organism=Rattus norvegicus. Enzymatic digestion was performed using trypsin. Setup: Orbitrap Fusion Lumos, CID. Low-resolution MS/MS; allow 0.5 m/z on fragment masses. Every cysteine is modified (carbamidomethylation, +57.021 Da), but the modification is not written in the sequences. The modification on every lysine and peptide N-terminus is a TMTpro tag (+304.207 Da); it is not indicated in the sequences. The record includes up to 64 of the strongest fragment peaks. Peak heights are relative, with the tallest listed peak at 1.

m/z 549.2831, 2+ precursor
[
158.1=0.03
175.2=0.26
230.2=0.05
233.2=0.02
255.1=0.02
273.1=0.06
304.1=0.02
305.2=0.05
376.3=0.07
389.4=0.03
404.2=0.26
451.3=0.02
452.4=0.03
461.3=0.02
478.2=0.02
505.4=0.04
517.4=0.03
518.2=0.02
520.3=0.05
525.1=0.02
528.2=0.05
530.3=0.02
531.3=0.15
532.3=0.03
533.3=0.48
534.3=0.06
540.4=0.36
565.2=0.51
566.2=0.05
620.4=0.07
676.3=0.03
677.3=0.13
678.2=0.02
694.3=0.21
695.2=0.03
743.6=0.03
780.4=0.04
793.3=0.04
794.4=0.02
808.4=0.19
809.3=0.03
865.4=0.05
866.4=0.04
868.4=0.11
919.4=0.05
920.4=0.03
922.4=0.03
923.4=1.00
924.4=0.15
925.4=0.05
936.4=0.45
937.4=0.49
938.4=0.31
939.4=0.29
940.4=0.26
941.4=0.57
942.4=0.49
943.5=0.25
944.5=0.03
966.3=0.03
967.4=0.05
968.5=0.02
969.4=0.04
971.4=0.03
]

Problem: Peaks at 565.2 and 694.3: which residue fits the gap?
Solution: Between the peaks lies a gap of 129.1, matching glutamate (E), for which the residue mass is 129.0.

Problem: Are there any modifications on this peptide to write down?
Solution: No, nothing to report.

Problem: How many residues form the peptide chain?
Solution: Peptide length = 7 residues.

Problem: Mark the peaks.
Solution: 175.2 (y1 +R), 478.2 (y4 +GMD), 565.2 (y5 +S), 694.3 (y6 +E), 404.2 (b1 +V), 533.3 (b2 +E), 620.4 (b3 +S), 808.4 (b5 +GM), 923.4 (b6 +D), 158.1 (y1-NH3), 273.1 (y2-NH3), 461.3 (y4-NH3), 676.3 (y6-H2O), 376.3 (a1), 505.4 (a2), 780.4 (a5), 677.3 (y6-NH3 or b4), 540.4 (precursor-H2O(2+)), 534.3 (b2 iso1), 566.2 (y5 iso1), 695.2 (y6 iso1), 809.3 (b5 iso1), 924.4 (b6 iso1)

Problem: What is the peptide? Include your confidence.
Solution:
* VESGMDR: 99%

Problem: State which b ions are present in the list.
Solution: b1, b2, b3, b5 and b6.

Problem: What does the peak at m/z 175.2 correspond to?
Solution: The m/z 175.2 peak is y1, meaning the last residue (R), charge 1+.